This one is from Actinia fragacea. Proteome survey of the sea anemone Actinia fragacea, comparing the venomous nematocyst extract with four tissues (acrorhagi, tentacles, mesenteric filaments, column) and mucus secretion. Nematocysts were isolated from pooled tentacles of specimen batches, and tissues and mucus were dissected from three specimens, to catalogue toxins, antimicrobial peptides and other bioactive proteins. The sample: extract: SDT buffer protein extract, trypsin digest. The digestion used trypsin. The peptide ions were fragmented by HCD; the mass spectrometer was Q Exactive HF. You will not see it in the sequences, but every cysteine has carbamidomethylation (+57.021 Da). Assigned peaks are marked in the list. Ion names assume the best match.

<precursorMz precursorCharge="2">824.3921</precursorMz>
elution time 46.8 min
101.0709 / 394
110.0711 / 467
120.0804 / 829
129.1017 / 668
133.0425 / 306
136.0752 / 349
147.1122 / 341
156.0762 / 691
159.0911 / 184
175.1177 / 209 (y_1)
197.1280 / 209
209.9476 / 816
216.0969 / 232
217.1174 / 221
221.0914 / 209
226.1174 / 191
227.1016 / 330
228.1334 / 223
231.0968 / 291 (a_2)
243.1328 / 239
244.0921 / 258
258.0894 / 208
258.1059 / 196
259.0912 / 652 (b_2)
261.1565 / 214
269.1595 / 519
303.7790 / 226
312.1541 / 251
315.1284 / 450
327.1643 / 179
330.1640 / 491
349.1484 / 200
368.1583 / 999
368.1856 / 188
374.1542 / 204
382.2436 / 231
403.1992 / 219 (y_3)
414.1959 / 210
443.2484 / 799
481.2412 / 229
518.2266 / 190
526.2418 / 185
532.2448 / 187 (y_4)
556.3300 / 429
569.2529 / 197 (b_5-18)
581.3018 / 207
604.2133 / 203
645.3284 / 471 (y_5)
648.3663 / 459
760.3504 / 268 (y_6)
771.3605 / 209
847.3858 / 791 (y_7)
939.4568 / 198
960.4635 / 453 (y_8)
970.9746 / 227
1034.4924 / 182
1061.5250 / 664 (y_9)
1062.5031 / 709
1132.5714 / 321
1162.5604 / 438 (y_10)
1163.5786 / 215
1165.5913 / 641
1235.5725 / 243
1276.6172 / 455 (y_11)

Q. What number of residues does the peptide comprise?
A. Length: 14 residues.

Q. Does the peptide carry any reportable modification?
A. None to report.

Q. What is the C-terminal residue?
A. R, arginine.

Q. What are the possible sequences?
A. {"EEINTTLSDLENNR": 0.99}